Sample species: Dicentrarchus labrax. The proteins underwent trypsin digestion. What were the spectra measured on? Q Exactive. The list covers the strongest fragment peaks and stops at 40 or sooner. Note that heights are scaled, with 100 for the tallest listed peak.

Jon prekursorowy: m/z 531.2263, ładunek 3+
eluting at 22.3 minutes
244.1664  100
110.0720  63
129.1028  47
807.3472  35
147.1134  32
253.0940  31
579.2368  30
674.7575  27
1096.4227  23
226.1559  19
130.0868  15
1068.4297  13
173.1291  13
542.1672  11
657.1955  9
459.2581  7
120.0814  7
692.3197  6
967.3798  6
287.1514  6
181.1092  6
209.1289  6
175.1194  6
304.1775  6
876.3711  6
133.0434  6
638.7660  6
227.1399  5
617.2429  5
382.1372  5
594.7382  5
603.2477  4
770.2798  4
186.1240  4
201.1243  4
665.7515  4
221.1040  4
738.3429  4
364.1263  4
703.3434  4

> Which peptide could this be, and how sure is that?
FRC(+57.02)DIDC(+57.02)EHDPK, very high

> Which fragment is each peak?
ion	m/z
H immonium	110.0720
F immonium	120.0814
y1-H2O	129.1028
y1-NH3	130.0868
C(cam) immonium	133.0434
y1	147.1134
y2-H2O	226.1559
y2-NH3	227.1399
y2	244.1664
int HD	253.0940
b2-NH3	287.1514
b2	304.1775
int EHD-H2O	364.1263
int EHD	382.1372
int DC(+57.02)EH	542.1672
b4	579.2368
b9²⁺	617.2429
b10-H2O²⁺	665.7515
b10²⁺	674.7575
b5	692.3197
b6	807.3472
b7	967.3798
a8	1068.4297
b8	1096.4227

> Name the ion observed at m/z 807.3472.
The signal at m/z 807.3472 is annotated b6: the first 6 residues (FRCDID), charge 1+.

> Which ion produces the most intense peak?
At m/z 244.1664: y2, corresponding to the last 2 residues (PK), charge 1+.

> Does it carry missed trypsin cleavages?
Yes; the enzyme missed 1, after R2.

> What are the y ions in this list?
y1 and y2.